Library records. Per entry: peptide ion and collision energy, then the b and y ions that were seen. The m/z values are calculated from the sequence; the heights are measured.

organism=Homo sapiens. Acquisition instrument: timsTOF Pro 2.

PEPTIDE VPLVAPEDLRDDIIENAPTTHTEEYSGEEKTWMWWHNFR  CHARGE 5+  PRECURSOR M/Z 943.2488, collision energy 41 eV
[480.318, 9999] [b5] [1158.002, 9355] [y17++] [322.187, 7255] [y2] [682.311, 6855] [y9++]
[310.213, 6772] [b3] [1028.960, 6450] [y15++] [603.330, 6371] [b11++] [759.369, 5805] [y5]
[1076.488, 5644] [y7] [409.281, 5322] [b4] [821.440, 5244] [b8] [1208.526, 4919] [y18++]
[945.448, 4597] [y6] [1262.568, 2903] [y8] [706.413, 1854] [b7] [573.289, 1774] [y4]
[1433.763, 1612] [b13]

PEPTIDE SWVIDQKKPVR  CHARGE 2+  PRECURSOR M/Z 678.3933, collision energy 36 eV
[274.119, 9999] [b2] [601.298, 4812] [b5] [486.271, 4648] [b4] [499.335, 4487] [y4]
[371.240, 4270] [y3] [373.187, 3891] [b3] [870.516, 3405] [y7] [755.489, 3298] [y6]
[627.430, 3242] [y5] [1082.668, 2702] [y9] [983.600, 2541] [y8] [1181.668, 2054] [b10]
[985.547, 1892] [b8] [857.452, 1838] [b7]

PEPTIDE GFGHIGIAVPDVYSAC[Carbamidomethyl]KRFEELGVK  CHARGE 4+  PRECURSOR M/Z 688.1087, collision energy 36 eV
[532.780, 9999] [b11++] [753.404, 8852] [b8] [512.262, 8700] [b5] [852.473, 8319] [b9]
[900.951, 8168] [y15++] [843.438, 7402] [y14++] [399.178, 7177] [b4] [712.372, 6791] [y12++]
[742.880, 6337] [b15++] [569.283, 6259] [b6] [1064.552, 5878] [b11] [949.477, 5419] [y16++]
[545.329, 5112] [y5] [793.903, 4809] [y13++] [303.203, 4733] [y3] [416.287, 4580] [y4]
[977.541, 4045] [y8] [682.367, 2976] [b7] [949.525, 2137] [b10] [1336.704, 1527] [y11]

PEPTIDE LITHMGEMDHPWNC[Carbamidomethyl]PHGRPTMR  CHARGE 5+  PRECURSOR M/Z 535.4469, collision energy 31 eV
[613.287, 9999] [y10++] [724.826, 7363] [b12++] [706.327, 6464] [y11++] [754.854, 5746] [y12++]
[782.387, 5087] [b7] [781.848, 4731] [b13++] [1028.454, 4670] [b9] [504.260, 4550] [y4]
[823.383, 4191] [y13++] [880.896, 3652] [y14++] [1039.449, 3593] [y17++]

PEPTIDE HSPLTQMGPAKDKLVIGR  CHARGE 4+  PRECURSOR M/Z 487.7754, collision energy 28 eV
[577.356, 9999] [y11++] [642.876, 9062] [y12++] [548.846, 7109] [y10++] [225.098, 6796] [b2]
[664.341, 6406] [b6] [557.377, 5781] [y5] [464.801, 5703] [y8++] [800.499, 5468] [y7]
[706.906, 5078] [y13++] [536.283, 4218] [b5] [232.140, 4062] [y2] [345.224, 3672] [y3]
[435.235, 3281] [b4] [444.293, 703] [y4]

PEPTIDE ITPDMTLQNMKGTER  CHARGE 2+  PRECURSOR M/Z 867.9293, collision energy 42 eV
[590.326, 9999] [y5] [963.468, 7450] [y8] [1076.552, 6132] [y9] [558.259, 5000] [b5]
[835.409, 3867] [y7] [721.366, 3208] [y6] [900.450, 3112] [b8] [659.307, 1037] [b6]

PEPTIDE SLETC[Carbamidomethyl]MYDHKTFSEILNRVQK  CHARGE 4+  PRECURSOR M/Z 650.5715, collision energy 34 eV
[644.384, 9999] [y5] [857.965, 9608] [y14++] [939.497, 7939] [y15++] [1086.627, 7743] [y9]
[1005.017, 7548] [y16++] [330.166, 6274] [b3] [999.595, 6078] [y8] [1085.033, 5688] [y17++]
[201.123, 4804] [b2] [667.875, 4606] [y11++] [431.214, 4411] [b4] [1113.520, 3921] [b18++]
[870.552, 3530] [y7] [731.922, 3332] [y12++] [530.341, 2646] [y4] [1233.695, 2059] [y10]
[757.468, 980] [y6]

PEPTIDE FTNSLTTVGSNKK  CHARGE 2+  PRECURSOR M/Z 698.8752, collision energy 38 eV
[632.373, 9999] [y6] [563.282, 7333] [b5] [834.468, 6664] [y8] [733.420, 6474] [y7]
[947.552, 6381] [y9] [389.251, 6284] [y3] [533.304, 5331] [y5] [1249.675, 5331] [y12]
[450.198, 4570] [b4] [1034.584, 2761] [y10] [1148.627, 952] [y11]

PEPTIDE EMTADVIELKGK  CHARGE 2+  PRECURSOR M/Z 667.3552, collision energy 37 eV
[204.134, 9999] [y2] [687.440, 9921] [y6] [332.229, 8031] [y3] [889.397, 7636] [b8]
[548.202, 7402] [b5] [574.356, 7245] [y5] [362.138, 7006] [b3] [1073.620, 6928] [y10]
[901.535, 6694] [y8] [972.572, 6142] [y9] [1187.598, 5512] [b11] [760.355, 5273] [b7]
[786.508, 5273] [y7] [445.313, 4960] [y4] [1130.576, 4567] [b10] [1002.481, 4487] [b9]
[647.271, 4094] [b6]